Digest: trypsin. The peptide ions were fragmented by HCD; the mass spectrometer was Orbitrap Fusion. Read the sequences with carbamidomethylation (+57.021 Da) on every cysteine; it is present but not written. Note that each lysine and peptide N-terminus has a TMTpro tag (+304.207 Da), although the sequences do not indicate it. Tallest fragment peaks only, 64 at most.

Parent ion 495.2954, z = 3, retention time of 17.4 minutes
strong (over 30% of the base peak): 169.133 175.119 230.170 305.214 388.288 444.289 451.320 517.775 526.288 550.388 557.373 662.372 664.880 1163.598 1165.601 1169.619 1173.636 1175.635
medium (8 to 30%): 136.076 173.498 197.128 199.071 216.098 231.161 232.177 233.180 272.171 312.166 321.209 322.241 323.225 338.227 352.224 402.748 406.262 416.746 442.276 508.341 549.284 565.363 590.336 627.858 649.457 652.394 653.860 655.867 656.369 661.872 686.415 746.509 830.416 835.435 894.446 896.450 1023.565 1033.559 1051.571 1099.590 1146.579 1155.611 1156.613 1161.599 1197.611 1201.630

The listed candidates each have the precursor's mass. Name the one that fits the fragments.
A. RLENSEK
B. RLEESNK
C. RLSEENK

Answer: B

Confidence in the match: good
Annotated peaks:
mz,ion
231.161,b1²⁺
305.214,cleaved tag
352.224,b3²⁺
416.746,b4²⁺
451.320,y1
557.373,b2-NH3
565.363,y2
652.394,y3
686.415,b3-NH3
1023.565,y6
1033.559,b6